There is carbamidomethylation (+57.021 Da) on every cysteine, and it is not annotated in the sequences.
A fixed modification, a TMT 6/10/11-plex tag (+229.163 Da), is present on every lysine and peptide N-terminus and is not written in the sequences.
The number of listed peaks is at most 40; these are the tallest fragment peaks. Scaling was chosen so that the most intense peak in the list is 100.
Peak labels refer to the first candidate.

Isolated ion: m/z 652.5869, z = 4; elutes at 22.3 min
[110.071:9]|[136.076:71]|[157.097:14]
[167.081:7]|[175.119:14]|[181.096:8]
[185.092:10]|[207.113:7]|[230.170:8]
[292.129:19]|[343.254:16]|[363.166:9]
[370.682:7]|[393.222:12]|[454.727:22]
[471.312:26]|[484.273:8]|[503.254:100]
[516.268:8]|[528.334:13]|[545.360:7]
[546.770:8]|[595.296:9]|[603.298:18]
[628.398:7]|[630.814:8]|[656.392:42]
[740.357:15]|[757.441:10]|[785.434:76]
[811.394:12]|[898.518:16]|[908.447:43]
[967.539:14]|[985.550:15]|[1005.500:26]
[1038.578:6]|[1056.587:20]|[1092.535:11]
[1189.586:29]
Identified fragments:
175.119 y_1 +R
516.268 y_4 +GFH
603.298 y_5 +S
740.357 y_6 +H
370.682 y_6^2
811.394 y_7 +A
908.447 y_8 +P
454.727 y_8^2
1005.500 y_9 +P
503.254 y_9^2
1092.535 y_10 +S
546.770 y_10^2
1189.586 y_11 +P
595.296 y_11^2
630.814 y_12^2 +A
343.254 b_1 +I
471.312 b_2 +Q
528.334 b_3 +G
656.392 b_4 +Q
785.434 b_5 +E
898.518 b_6 +L
985.550 b_7 +S
1056.587 b_8 +A
967.539 b_7-18
1038.578 b_8-18
628.398 a_4
757.441 a_5
157.097 PS-28 internal
167.081 PS-18 internal
185.092 PS internal
292.129 YQ internal
363.166 AYQ internal
110.071 immonium H
136.076 immonium Y
230.170 tag ion
Candidate: IQGQELSAYQAPSPPAHSGFHR 99%
Modified residues: only the fixed ones; Elemental formula: C113[13C]4H176N33[15N]O34; Theoretical neutral mass: 2606.3193 Da; Precursor error: -0.3 ppm; Share of listed intensity explained: 95%; Source protein: Phosphatidylethanolamine-binding protein 4 (PEBP4, Q96S96); Residues: 128-149; Protein's organism: Homo sapiens; Neutral mass: 2606.318 Da; Stretches of unproven order: Y9-Q10, G19-H21

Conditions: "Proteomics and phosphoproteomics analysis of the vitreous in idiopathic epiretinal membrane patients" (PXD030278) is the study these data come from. The sample under study is from Homo sapiens. Sample details: material: vitreous humor. The peptides come from proteins digested with trypsin. Spectra from Orbitrap Exploris 480, fragmentation method HCD.